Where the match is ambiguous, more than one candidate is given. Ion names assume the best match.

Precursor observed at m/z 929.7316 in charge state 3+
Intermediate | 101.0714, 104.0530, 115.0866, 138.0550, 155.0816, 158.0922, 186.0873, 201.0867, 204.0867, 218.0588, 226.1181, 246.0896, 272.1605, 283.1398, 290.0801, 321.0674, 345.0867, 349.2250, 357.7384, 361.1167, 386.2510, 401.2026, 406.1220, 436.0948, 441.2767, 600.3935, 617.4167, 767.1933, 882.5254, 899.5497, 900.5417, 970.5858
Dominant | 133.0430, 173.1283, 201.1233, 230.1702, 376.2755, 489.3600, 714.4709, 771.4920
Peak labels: 101.0714 = imm Q | 104.0530 = imm M | 133.0430 = imm C(cam) | 155.0816 = internal GP | 158.0922 = internal NA-CO | 173.1283 = a2+ | 186.0873 = internal NA | 201.0867 = internal AE | 201.1233 = b2+ | 218.0588 = internal GC(+57.02) | 226.1181 = internal PQ | 230.1702 = whole tag | 246.0896 = internal MN | 272.1605 = b3+ | 283.1398 = internal QGP | 290.0801 = internal EC(+57.02) | 321.0674 = internal C(+57.02)C(+57.02) | 349.2250 = y4-NH3++ | 357.7384 = y4++ | 361.1167 = internal AEC(+57.02) | 376.2755 = y1+ | 386.2510 = y5++ | 401.2026 = b4+ | 406.1220 = internal C(+57.02)MN | 436.0948 = internal C(+57.02)C(+57.02)D | 489.3600 = y2+ | 600.3935 = y3-NH3+ | 617.4167 = y3+ | 714.4709 = y4+ | 771.4920 = y5+ | 882.5254 = y6-NH3+ | 899.5497 = y6+ | 970.5858 = y7+
Potential peptides: {"SLAEC(+57.02)C(+57.02)DSEDSTGC(+57.02)MNAQGPQLK(+229.16)": "90%"}
Modified residues: carbamidomethylation on C5, carbamidomethylation on C6, carbamidomethylation on C14 and a TMT 6/10/11-plex tag on K23; Mass error: -3.2 ppm; Bond coverage: 10 of 22; Taxon: Canis lupus; Neutral mass: 2786.173 Da

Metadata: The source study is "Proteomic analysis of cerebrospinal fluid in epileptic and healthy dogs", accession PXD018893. Sample from Canis lupus familiaris. Cerebrospinal fluid proteomes of healthy dogs, dogs with idiopathic epilepsy with or without antiepileptic medication, and dogs with seizures due to structural brain abnormalities were compared. Individual samples were TMT-labelled and multiplexed with a pooled internal standard. Recorded for this sample: material: cerebrospinal fluid. The peptides result from digestion with trypsin. Spectra were acquired on Q Exactive Plus.